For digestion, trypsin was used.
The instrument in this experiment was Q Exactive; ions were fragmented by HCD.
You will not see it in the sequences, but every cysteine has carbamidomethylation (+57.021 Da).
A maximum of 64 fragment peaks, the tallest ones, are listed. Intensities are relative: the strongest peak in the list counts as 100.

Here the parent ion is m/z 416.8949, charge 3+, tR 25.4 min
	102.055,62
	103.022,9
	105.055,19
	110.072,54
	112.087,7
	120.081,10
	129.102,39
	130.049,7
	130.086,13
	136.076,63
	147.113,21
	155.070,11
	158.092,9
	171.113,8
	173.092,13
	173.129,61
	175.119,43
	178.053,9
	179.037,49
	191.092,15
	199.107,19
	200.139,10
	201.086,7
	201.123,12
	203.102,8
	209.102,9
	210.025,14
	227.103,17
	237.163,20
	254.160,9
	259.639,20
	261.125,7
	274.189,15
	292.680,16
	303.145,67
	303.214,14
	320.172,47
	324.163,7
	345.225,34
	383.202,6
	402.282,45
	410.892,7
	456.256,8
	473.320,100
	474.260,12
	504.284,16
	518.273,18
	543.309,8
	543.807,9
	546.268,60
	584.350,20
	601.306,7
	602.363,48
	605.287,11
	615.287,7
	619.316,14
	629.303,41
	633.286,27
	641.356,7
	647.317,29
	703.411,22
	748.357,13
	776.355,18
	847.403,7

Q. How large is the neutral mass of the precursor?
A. 1247.663 Da [(m/z − 1.00728) × 3].

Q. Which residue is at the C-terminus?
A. That is lysine (K).

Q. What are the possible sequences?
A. YRPETEAVRK
How sure: firm, 99%
Alternative assignments: -

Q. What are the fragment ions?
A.
102.055,imm(E)
112.087,imm(R-17)
129.102,y1-18
130.086,y1-17
136.076,imm(Y)
147.113,y1
171.113,int. AV
173.092,int. EA-28
199.107,int. PE-28
201.086,int. EA
227.103,int. PE
237.163,y4^2+
254.160,int. RP
292.680,y5-18^2+
303.145,b2-17
303.214,y2
320.172,b2
324.163,b5^2+
383.202,int. RPE
402.282,y3
410.892,parent-18^3+
456.256,y8-18^2+
473.320,y4
518.273,a4
543.309,y9^2+
543.807,y9^2+ 13C
546.268,b4
584.350,y5-18
602.363,y5
629.303,b5-18
647.317,b5
703.411,y6
776.355,b6
847.403,b7